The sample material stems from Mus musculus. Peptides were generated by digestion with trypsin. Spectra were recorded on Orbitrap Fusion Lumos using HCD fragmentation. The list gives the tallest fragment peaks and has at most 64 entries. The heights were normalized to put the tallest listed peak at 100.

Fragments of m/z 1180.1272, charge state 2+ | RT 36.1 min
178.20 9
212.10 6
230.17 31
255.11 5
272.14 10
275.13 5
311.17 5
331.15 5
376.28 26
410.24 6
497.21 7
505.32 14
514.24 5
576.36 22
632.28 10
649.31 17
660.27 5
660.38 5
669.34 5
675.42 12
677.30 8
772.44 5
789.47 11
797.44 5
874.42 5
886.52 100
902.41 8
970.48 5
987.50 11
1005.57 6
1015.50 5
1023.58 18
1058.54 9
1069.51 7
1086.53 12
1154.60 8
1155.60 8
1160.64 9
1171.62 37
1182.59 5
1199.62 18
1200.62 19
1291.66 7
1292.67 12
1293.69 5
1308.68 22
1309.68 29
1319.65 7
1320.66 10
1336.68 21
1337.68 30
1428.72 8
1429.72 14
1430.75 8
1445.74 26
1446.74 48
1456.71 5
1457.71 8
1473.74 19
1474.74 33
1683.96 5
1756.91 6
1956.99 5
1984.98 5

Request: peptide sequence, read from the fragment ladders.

The precursor has m/z 1180.1272 and charge 2+, which gives a neutral mass of 2358.240 Da.

Reading from the C-terminal end, the y series starts at water plus a proton (19.018):
y1 376.28: +357.26 = K(+229.16)
y2 505.32: +129.04 = E
y3 576.36: +71.04 = A
y4 675.42: +99.06 = V
y5 789.47: +114.05 = N
y6 886.52: +97.05 = P
y7 1023.58: +137.06 = H
y8 1160.64: +137.06 = H
Delta mass, final y ion to intact peptide (MH+): 1198.61 = a gap (residues unknown)

Series: b; read from: N-terminus; start: a proton (1.007):
b2 272.14: +271.13 = a gap, perhaps D + R
b4 514.24: +242.10 = a gap, perhaps N + Q
b5 677.30: +163.06 = Y
b? 902.41: +225.11 = a gap, perhaps P + Q
b? 1015.50: +113.09 = L/I
b? 1086.53: +71.03 = A
b? 1199.62: +113.09 = L/I
b? 1336.68: +137.06 = H
b? 1473.74: +137.06 = H

Partial sequence: (271.13 Da)(242.10 Da)Y(225.11 Da)LALHHPNVAEK(+229.16). Leu and Ile weigh the same, so both are written L.

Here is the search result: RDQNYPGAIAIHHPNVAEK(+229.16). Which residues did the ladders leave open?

- RD: calculated 271.128, observed 271.13
- QN: calculated 242.102, observed 242.10
- PGA: calculated 225.111, observed 225.11
Its calculated mass is 2358.240 Da, and the precursor gives 2358.240.

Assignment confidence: almost certain
Marked peaks: 376.28 = y(1) +K(+229.16), 505.32 = y(2) +E, 576.36 = y(3) +A, 675.42 = y(4) +V, 789.47 = y(5) +N, 886.52 = y(6) +P, 1023.58 = y(7) +H, 1160.64 = y(8) +H, 272.14 = b(2) +RD, 514.24 = b(4) +QN, 677.30 = b(5) +Y, 902.41 = b(8) +PGA, 1015.50 = b(9) +I, 1086.53 = b(10) +A, 1199.62 = b(11) +I, 1336.68 = b(12) +H, 1473.74 = b(13) +H, 772.44 = y(5)-NH3, 1005.57 = y(7)-H2O, 255.11 = b(2)-NH3, 497.21 = b(4)-NH3, 660.27 = b(5)-NH3, 1069.51 = b(10)-NH3, 1182.59 = b(11)-NH3, 1319.65 = b(12)-NH3, 1456.71 = b(13)-NH3, 649.31 = a(5), 874.42 = a(8), 987.50 = a(9), 1058.54 = a(10), 1308.68 = a(12), 1445.74 = a(13), 1171.62 = p-NH3++, 212.10 = PN internal, 275.13 = HH internal, 311.17 = PNV internal, 410.24 = PGAIA internal, 230.17 = whole tag, 1200.62 = b(11) M+1, 1309.68 = a(12) M+1, 1320.66 = b(12)-NH3 M+1, 1337.68 = b(12) M+1, 1457.71 = b(13)-NH3 M+1, 1474.74 = b(13) M+1